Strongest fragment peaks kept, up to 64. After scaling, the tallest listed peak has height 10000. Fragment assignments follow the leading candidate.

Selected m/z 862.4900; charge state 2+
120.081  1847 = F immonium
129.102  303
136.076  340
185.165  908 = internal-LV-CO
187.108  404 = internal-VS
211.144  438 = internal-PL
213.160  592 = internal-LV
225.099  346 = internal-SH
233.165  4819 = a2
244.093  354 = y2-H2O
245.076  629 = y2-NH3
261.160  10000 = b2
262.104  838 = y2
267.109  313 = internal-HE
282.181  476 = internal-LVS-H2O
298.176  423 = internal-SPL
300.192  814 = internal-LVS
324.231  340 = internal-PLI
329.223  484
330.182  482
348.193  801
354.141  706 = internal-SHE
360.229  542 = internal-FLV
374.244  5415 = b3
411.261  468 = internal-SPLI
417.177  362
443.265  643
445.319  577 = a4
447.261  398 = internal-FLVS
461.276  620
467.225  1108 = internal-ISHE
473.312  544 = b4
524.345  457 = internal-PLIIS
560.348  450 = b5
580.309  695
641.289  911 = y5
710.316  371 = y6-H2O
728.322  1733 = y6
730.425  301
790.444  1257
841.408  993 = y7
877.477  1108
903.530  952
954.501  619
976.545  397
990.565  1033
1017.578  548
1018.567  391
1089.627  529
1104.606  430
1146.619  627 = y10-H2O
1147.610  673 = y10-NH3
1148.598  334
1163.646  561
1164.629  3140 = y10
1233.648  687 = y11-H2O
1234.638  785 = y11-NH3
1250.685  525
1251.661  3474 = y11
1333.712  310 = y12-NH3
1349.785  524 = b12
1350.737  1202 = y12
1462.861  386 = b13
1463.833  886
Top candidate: LFLVSPLIISHEIN[Deamidated]Q (tentative, 55%) / LFLVSPLIISHEINQ[Deamidated] (tentative, 45%)
The site of the modification is ambiguous.
Neutral mass: 1722.965 Da

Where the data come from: This one is from Homo sapiens. The spectra were recorded with HCD fragmentation.